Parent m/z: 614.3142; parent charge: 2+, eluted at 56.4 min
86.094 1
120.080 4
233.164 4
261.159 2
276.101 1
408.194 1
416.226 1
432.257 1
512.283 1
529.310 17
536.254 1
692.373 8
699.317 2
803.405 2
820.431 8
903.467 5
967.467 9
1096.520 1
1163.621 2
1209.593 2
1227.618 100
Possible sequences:
1. FLM(ox)QYPGRSL 99%
Modified residues: oxidation on M3
Molecular formula: C56H86N14O15S
Monoisotopic mass: 1226.6118 Da
Mass error: +1.7 ppm
Bond coverage: 6 of 9
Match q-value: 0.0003
Protein: ATP-dependent RNA helicase DDX24 (DDX24, Q9GZR7)
Residues: 582-591
Taxon: Homo sapiens
Neutral mass: 1226.614 Da
Matched peaks:
86.094 1 L/I immonium
120.080 4 F immonium
233.164 4 a2
261.159 2 b2
276.101 1 unassigned
408.194 1 b3
416.226 1 unassigned
432.257 1 y4
512.283 1 y5-NH3
529.310 17 y5
536.254 1 b4
692.373 8 y6
699.317 2 b5
803.405 2 y7-NH3
820.431 8 y7
903.467 5 y8-CH4SO
967.467 9 y8
1096.520 1 b9
1163.621 2 unassigned
1209.593 2 unassigned
1227.618 100 parent

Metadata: Sampled organism(s): Homo sapiens. The experiment did not involve protease digestion of the sample. Acquisition instrument: Orbitrap Fusion.